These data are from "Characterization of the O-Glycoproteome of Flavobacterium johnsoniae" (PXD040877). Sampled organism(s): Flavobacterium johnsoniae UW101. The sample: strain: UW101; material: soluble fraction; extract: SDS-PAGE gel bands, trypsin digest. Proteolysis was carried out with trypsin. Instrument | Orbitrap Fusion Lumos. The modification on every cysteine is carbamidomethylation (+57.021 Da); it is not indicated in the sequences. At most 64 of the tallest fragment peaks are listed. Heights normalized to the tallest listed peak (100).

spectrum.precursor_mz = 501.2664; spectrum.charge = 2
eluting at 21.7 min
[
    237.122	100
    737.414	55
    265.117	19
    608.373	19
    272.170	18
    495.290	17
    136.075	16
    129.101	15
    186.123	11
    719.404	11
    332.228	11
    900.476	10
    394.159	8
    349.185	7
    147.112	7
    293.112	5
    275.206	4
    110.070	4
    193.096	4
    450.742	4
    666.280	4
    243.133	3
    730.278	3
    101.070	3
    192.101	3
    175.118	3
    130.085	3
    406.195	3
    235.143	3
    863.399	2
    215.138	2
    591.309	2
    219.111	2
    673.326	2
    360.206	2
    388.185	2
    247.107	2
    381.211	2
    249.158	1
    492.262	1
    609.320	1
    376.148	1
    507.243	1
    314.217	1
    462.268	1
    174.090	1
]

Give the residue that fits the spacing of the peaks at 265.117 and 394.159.
A gap of 129.042 fits glutamate (E), residue mass 129.043.

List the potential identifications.
TYELYGKK, near certain, 99%

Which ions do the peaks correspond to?
129.101 -> y1-H2O, 130.085 -> y1-NH3, 136.075 -> Y immonium, 147.112 -> y1, 186.123 -> int(GK), 215.138 -> int(EL-CO), 237.122 -> a2, 243.133 -> int(EL), 247.107 -> b2-H2O, 265.117 -> b2, 275.206 -> y2, 293.112 -> int(YE), 314.217 -> y3-H2O, 332.228 -> y3, 349.185 -> int(YGK), 360.206 -> y6-H2O++, 376.148 -> b3-H2O, 388.185 -> int(YEL-H2O), 394.159 -> b3, 406.195 -> int(YEL), 450.742 -> y7++, 462.268 -> int(LYGK), 492.262 -> parent-H2O++, 495.290 -> y4, 507.243 -> b4, 608.373 -> y5, 719.404 -> y6-H2O, 737.414 -> y6, 900.476 -> y7

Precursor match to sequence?
The deviation from the calculated m/z of 501.2687 is -4.7 ppm.